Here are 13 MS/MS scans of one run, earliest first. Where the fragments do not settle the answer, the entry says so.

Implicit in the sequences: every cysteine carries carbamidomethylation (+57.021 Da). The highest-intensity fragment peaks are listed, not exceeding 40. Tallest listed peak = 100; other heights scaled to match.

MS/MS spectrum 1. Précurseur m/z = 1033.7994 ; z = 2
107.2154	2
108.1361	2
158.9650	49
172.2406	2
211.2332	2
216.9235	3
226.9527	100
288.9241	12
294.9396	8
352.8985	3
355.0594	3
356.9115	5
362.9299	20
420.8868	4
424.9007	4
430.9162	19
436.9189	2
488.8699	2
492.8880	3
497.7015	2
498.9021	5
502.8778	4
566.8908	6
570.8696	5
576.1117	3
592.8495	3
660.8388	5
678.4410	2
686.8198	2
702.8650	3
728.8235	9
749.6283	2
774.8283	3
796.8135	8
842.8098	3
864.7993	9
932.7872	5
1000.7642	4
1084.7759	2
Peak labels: none
Potential peptides: unknown
Neutral mass: 2065.584 Da

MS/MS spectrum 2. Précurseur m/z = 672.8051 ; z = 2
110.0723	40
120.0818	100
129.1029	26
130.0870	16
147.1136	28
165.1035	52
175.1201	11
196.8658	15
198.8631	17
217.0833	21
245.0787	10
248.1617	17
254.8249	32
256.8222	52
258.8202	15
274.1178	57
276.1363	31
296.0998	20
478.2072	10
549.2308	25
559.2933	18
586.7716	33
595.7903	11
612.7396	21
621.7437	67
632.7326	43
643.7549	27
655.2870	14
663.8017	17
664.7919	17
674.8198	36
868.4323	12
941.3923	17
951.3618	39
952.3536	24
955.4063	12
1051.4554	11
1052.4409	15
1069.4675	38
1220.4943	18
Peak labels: none
Potential peptides: unassigned
Neutral mass: 1343.596 Da

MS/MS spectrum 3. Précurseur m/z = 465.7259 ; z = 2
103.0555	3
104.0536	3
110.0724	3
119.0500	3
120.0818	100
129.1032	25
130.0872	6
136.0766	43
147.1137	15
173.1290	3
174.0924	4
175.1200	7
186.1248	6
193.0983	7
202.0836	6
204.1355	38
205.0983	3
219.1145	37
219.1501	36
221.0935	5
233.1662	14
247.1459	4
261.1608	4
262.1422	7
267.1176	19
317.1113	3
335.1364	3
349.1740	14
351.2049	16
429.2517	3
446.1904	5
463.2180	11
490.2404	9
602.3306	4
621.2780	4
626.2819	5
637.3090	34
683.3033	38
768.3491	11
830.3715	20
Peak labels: none
Potential peptides: unidentified
Neutral mass: 929.437 Da
Part of the spectrum fits: VFGYNSDK (2+), giving y1 147.11, b2 247.15, y2 262.14, y3 349.17, y4 463.22, y5 626.28, y6 683.30, y7 830.37

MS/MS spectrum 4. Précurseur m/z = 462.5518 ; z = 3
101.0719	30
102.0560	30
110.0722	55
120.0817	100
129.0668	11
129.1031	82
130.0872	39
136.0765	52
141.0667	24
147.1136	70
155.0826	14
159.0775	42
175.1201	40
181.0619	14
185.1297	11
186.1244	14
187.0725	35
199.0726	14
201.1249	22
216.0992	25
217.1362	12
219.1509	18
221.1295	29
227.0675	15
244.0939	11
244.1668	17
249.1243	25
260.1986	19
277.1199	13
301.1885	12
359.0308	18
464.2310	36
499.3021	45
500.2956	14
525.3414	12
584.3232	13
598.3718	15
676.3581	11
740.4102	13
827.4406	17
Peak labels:
ion	m/z
y1 +K	147.11
y2 +I	260.20
y1-H2O	129.10
y1-NH3	130.09
b2-H2O	227.07
a1	102.06
imm Q	101.07
imm H	110.07
imm F	120.08
Potential peptides:
#1 EDQPFDHQEIK (prob. 50%)
Neutral mass: 1384.634 Da

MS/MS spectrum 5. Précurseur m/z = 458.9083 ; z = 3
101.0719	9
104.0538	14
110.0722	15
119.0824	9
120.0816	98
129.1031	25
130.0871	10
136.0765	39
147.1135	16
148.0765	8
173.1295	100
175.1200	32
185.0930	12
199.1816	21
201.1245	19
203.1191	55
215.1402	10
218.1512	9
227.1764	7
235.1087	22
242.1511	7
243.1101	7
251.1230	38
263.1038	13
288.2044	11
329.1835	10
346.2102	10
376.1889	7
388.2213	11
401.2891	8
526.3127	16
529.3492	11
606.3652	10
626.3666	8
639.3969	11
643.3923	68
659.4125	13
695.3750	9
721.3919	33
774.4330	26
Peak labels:
ion	m/z
y1 +R	175.12
y4 +TIH	526.31
y5 +L	639.40
y2-NH3²⁺	148.08
imm Q	101.07
imm H	110.07
imm Y	136.08
Potential peptides:
#1 TQDDYLLTIHR (prob. 50%)
Neutral mass: 1373.703 Da

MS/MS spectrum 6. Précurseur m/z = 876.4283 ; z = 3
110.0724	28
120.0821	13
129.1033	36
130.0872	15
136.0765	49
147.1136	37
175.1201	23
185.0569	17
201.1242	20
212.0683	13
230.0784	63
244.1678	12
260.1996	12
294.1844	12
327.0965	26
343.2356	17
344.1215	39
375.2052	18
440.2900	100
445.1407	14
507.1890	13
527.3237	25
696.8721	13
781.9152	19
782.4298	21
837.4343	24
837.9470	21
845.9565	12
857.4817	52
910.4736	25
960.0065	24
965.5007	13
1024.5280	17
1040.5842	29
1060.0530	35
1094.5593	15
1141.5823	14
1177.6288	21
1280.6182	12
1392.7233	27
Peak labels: none
Potential peptides: unassigned
Neutral mass: 2626.263 Da

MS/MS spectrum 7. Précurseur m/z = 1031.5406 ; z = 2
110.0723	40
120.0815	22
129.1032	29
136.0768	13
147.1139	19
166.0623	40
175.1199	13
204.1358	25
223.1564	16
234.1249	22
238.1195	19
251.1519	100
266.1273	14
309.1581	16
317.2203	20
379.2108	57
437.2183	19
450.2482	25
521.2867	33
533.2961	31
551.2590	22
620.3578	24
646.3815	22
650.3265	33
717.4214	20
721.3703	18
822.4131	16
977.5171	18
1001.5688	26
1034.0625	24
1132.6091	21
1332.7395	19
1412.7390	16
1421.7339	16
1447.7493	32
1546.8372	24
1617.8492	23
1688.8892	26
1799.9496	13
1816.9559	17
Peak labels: none
Potential peptides: no peptide assigned
Neutral mass: 2061.067 Da

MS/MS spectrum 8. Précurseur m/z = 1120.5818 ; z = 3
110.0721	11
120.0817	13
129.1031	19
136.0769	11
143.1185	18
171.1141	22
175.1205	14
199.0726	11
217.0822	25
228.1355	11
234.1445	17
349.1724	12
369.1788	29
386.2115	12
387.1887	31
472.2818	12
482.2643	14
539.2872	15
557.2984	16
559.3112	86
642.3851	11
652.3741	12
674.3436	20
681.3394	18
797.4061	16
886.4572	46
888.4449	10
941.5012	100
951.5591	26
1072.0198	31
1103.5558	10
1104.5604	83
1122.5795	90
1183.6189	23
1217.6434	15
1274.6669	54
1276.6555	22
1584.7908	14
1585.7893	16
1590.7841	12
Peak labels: none
Potential peptides: unidentified
Neutral mass: 3358.724 Da

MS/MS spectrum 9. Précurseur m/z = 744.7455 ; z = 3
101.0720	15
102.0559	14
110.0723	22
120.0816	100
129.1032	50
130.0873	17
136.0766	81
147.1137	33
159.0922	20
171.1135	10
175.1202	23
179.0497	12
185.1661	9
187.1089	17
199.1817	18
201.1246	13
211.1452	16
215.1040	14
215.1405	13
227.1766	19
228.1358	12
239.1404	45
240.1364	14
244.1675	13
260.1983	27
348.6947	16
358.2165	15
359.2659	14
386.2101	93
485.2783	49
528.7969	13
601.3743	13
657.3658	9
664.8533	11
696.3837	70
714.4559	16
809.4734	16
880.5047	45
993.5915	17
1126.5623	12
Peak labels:
ion	m/z
y1 +R	175.12
y6	696.38
y6²⁺	348.69
y7 +L	809.47
y8 +A	880.50
y9 +I	993.59
b9	1126.56
y3-NH3	358.22
b2-H2O	240.14
a1	102.06
imm H	110.07
imm Y	136.08
Potential peptides:
#1 EKLDYYLSNLIALPSHISR (prob. 90%)
Bond coverage: 6 of 18 | Neutral mass: 2231.215 Da | Order not fixed by the main ion series: E1-N9, P14-S18

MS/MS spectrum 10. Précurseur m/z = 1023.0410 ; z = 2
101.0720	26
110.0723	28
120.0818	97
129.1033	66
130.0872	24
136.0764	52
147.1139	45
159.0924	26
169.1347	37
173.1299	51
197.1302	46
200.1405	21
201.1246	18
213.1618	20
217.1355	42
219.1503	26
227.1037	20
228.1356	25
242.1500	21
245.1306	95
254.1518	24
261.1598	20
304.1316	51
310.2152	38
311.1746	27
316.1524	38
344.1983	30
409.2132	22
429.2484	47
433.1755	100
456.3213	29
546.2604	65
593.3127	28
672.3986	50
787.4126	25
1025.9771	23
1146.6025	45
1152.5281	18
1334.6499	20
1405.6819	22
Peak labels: none
Potential peptides: not identified
Neutral mass: 2044.067 Da

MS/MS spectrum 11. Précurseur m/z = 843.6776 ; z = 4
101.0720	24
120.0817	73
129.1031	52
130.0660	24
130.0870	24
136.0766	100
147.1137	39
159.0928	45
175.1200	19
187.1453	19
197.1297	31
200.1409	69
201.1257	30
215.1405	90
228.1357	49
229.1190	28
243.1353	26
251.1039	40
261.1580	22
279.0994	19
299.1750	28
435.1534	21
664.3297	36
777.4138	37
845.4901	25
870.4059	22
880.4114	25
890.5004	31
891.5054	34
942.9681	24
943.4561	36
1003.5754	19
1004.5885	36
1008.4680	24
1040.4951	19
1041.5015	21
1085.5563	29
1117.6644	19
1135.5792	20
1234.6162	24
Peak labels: none
Potential peptides: no peptide assigned
Neutral mass: 3370.681 Da

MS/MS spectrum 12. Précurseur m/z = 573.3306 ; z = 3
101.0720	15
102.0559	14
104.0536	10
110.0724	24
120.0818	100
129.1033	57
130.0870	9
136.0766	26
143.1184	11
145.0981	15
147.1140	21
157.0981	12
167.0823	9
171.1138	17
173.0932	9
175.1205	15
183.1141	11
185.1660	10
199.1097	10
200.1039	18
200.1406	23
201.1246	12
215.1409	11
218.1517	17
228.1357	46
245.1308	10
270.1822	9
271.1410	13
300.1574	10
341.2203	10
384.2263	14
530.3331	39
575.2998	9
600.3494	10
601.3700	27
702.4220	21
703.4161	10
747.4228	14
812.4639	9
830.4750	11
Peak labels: none
Potential peptides: unassigned
Neutral mass: 1716.970 Da
Part of the spectrum fits: GVINIVSGFGATAGAAIAK (3+), giving y1 147.11, b2 157.10, y2 218.15, b3 270.18, b4 384.23, y6 530.33, y7 601.37, y10 830.48

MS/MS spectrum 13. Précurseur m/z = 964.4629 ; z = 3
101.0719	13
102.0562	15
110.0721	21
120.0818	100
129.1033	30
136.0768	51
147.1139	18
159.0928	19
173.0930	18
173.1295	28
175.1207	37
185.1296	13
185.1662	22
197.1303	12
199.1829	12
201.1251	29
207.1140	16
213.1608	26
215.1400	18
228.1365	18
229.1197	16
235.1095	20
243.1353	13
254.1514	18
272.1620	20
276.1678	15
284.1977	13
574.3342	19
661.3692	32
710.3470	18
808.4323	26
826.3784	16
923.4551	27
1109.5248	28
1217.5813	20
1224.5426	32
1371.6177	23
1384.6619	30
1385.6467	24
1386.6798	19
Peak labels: none
Potential peptides: no reliable match
Neutral mass: 2890.367 Da

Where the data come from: The origin of the sample is Candida albicans. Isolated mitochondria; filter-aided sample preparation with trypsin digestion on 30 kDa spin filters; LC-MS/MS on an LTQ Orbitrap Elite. Conditions of this sample: material: isolated mitochondria; extract: FASP trypsin digest. Proteins were digested with trypsin. Instrument: LTQ Orbitrap Elite; fragmentation: HCD.